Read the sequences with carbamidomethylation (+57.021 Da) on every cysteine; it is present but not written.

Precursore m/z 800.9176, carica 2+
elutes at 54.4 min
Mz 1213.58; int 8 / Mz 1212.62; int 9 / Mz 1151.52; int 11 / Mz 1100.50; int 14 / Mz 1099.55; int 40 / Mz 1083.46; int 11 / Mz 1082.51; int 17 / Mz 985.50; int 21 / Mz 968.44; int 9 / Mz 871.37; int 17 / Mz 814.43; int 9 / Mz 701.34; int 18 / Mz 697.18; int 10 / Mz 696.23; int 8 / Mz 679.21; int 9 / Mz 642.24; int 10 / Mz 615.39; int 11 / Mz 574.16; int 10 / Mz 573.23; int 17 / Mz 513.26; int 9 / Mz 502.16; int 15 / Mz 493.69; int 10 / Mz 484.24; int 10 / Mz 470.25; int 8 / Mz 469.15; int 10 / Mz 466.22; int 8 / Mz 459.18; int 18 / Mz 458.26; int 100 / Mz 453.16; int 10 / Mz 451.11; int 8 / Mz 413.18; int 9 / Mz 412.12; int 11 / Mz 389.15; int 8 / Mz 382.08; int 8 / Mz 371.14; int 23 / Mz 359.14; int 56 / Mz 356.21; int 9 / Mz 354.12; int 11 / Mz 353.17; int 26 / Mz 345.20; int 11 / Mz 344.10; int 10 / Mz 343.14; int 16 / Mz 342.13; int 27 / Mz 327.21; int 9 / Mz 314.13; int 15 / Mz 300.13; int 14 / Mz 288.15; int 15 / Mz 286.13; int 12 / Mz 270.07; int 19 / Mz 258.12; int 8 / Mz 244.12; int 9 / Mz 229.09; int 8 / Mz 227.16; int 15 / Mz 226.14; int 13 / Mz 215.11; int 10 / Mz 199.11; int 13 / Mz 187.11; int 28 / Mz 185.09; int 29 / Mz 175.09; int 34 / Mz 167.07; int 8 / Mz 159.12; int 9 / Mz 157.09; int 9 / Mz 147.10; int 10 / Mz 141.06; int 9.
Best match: ADTTLNNGLKDVPSR (0.99)
Modifications: none; Formula: C66H113N21O25; Calculated monoisotopic mass: 1599.8216 Da; Share of listed intensity explained: 58%; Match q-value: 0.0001; Source protein: D-xylose-binding periplasmic protein (xylF, P37387); Protein positions: 289-303; Taxon: Escherichia coli; Order taken from the database: A1-D2, P13-S14
Peak assignments:
458.26 y4
359.14 y3
1099.55 y10
175.09 y1
187.11 b2
342.13 y3-NH3
371.14 b4-H2O
985.50 y9
270.07 b3-H2O
701.34 y6
459.18 y4 iso1
871.37 y8
573.23 y5
1082.51 y10-NH3
288.15 b3
502.16 b5
1100.50 y10 iso1
1083.46 y10-NH3 iso1
484.24 b5-H2O
159.12 a2
1212.62 y11
968.44 y9-NH3
244.12 y2-H2O
814.43 y7
157.09 y1-H2O
389.15 b4
1213.58 y11 iso1

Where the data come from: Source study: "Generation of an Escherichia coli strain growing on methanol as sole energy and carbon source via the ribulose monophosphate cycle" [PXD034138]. This sample is of Escherichia coli origin. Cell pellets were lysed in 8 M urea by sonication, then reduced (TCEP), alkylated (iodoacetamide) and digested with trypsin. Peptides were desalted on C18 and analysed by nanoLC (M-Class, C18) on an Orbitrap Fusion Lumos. Experimental condition: material: cells. Digestion: trypsin. Acquisition was done on Orbitrap Fusion Lumos. Fragment masses are of low resolution, good to about 0.5 m/z.